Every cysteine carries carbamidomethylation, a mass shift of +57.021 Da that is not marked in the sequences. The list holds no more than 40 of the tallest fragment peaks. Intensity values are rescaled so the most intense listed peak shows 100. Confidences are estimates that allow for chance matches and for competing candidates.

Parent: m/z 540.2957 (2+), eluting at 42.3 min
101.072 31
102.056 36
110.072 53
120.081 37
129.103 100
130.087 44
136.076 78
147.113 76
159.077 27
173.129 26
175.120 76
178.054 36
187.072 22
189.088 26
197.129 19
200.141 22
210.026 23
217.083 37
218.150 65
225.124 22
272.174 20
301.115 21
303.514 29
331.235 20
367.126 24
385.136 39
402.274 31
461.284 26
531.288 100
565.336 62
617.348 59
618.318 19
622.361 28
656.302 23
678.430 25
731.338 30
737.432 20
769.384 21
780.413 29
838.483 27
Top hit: QGDTLYAIAK
ID confidence: 99%
Mods: none | Calculated monoisotopic mass: 1078.5659 Da | Bonds covered: 6 of 9 | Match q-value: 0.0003 | Protein: LysM peptidoglycan-binding domain-containing protein (KB449_26430, A0ABT6TRE3) | Observed mass: 1078.577 Da | Residues the ladder does not order: Q1-D3, T4-L5
Interpreted peaks:
101.072,a1
129.103,y1-H2O
130.087,y1-NH3
136.076,Imm-Y
147.113,y1
189.088,DT-CO internal
200.141,y2-H2O
217.083,DT internal
218.150,y2
301.115,b3
331.235,y3
385.136,b4-NH3
402.274,y4
531.288,p-H2O^2
565.336,y5
731.338,b7-H2O

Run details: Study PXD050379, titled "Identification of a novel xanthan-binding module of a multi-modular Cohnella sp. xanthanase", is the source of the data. Taxon: Cohnella sp. Recorded for this sample: strain: 56 VKM B-36720; genome: JAZDQE000000000; material: culture supernatant (secretome); extract: in-gel tryptic digest. Cleavage enzyme: trypsin. The instrument in this experiment was Q Exactive HF; ions were fragmented by HCD.